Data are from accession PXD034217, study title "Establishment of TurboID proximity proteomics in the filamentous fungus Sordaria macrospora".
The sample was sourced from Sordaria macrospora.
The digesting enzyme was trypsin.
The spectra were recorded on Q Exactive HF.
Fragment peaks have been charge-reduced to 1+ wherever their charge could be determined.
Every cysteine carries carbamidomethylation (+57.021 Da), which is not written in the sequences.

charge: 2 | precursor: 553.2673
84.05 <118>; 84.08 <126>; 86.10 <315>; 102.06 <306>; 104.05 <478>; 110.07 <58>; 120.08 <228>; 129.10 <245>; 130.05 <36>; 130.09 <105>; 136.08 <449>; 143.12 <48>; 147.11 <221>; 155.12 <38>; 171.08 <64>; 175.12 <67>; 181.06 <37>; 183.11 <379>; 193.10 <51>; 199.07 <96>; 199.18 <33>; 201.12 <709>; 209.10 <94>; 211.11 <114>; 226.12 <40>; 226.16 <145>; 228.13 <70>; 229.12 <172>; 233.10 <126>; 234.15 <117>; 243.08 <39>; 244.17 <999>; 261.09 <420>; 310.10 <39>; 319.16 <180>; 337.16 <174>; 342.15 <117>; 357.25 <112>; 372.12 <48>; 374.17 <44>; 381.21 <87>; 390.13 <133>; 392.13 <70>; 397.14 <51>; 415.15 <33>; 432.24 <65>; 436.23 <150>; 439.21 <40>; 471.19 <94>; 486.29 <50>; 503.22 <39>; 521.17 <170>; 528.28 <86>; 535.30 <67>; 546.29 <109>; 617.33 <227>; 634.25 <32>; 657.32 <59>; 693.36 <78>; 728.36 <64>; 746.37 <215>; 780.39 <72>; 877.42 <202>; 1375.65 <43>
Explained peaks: 147.11 = y1+ +K | 244.17 = y2+ +P | 357.25 = y3+ +I | 486.29 = y4+ +E | 617.33 = y5+ +M | 746.37 = y6+ +E | 877.42 = y7+ +M | 439.21 = y7++ | 229.12 = b2+ +EV | 129.10 = y1-H2O+ | 130.09 = y1-NH3+ | 226.16 = y2-H2O+ | 728.36 = y6-H2O+ | 211.11 = b2-H2O+ | 342.15 = b3-H2O+ | 471.19 = b4-H2O+ | 102.06 = a1+ | 201.12 = a2+ | 233.10 = int ME-CO | 243.08 = int ME-H2O | 261.09 = int ME | 372.12 = int EME-H2O | 374.17 = int MEI | 390.13 = int EME | 392.13 = int MEM | 503.22 = int EMEI | 521.17 = int MEME | 84.05 = Imm-E-H2O | 84.08 = Imm-K-NH3 | 86.10 = Imm-L/I | 104.05 = Imm-M
Putative IDs:
- EVMEMEIPK (prob. 0.99)
Molecular formula: C47H80N10O16S2; Calculated monoisotopic mass: 1104.5195 Da; Precursor mass error: +0.5 ppm; Bonds covered: 7 of 8; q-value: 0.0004; Source protein: Pyruvate decarboxylase (SMACR_04539, A0A8S8ZR47); Position in protein: 198-206; Protein's organism: Sordaria macrospora; Residues whose order the peaks leave open: E1-V2